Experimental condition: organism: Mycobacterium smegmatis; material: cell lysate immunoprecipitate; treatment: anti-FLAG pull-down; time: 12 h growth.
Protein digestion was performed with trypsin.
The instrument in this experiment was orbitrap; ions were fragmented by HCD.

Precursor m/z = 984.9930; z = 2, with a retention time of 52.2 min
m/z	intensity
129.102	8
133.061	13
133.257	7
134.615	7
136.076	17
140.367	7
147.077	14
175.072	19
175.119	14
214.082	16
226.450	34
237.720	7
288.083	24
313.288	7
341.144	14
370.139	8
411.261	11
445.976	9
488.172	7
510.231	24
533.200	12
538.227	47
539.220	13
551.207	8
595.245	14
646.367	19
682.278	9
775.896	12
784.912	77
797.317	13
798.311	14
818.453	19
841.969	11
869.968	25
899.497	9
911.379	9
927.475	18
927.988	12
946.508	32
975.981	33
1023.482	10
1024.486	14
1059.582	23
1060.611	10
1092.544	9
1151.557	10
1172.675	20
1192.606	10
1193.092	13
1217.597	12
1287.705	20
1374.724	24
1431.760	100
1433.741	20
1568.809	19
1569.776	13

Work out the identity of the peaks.
| m/z | ion |
|---|---|
| 175.12 | y1 +R |
| 646.37 | y5 |
| 818.45 | y7 +TA |
| 946.51 | y8 +Q |
| 1059.58 | y9 +I |
| 1172.68 | y10 +L |
| 1287.71 | y11 +D |
| 1374.72 | y12 +S |
| 1431.76 | y13 +G |
| 1568.81 | y14 +H |
| 784.91 | y14++ |
| 869.97 | y16++ +GL |
| 927.48 | y17++ +D |
| 288.08 | b3 +DDG |
| 538.23 | b5 +LH |
| 595.25 | b6 +G |
| 682.28 | b7 +S |
| 797.32 | b8 +D |
| 1023.48 | b10 +LI |
| 775.90 | y14-H2O++ |
| 510.23 | a5 |
| 975.98 | precursor-H2O++ |

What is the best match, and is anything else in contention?
#1 DDGLHGSDLIQTAWTLAR - firm, 99%